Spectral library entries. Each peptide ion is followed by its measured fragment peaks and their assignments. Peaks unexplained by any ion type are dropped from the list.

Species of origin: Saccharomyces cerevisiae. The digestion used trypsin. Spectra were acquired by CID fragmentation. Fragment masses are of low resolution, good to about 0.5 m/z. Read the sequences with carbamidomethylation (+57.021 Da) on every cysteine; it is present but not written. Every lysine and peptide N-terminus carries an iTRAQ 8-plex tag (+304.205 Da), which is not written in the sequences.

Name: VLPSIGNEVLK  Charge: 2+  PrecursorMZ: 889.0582
376.14(0.071) a1
404.24(0.277) b1
451.11(0.217) y1
517.31(0.417) b2
564.44(0.075) y2
792.37(0.076) y4
814.33(0.058) b5
963.39(0.174) y6
1213.86(0.115) b9
1260.78(1.000) y9
1326.78(0.213) b10
1373.79(0.377) y10
Assignment confidence: 99%

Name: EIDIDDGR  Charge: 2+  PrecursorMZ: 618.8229
215.07(0.039) y2-17
232.13(0.570) y2
330.03(0.023) y3-17
347.08(0.410) y3
434.11(0.122) b1
547.18(0.070) b2
575.11(0.658) y5
576.27(0.050) y5 M+1
609.73(0.040) p-18^2
662.35(0.730) b3
690.17(0.042) y6
775.37(0.053) b4
803.33(0.087) y7
890.47(0.640) b5
1005.53(1.000) b6
1062.35(0.037) b7
Assignment confidence: 99%